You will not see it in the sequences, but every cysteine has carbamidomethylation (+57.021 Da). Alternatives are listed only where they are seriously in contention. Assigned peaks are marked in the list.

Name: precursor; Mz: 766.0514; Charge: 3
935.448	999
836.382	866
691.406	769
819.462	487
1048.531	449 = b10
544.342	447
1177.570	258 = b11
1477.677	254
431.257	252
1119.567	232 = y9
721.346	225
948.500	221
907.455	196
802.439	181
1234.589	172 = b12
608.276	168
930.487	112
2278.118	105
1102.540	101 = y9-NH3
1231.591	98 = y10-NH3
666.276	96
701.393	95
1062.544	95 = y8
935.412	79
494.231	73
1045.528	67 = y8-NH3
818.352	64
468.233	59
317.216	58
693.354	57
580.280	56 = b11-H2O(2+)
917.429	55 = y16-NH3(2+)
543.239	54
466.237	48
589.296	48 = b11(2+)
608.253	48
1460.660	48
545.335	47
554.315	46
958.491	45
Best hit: GKLFDSTIADEGTWTLE[Methyl]DRK (25%) / GKLFDSTIADEGTWTLED[Methyl]RK (10%)
Same sequence; the site is what is uncertain.
Precursor neutral mass: 2295.132 Da

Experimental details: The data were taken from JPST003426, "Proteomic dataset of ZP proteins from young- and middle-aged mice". The sample analysed here came from Mus musculus. Experimental condition: material: zona pellucida from MII oocytes. Protein digestion was performed with trypsin.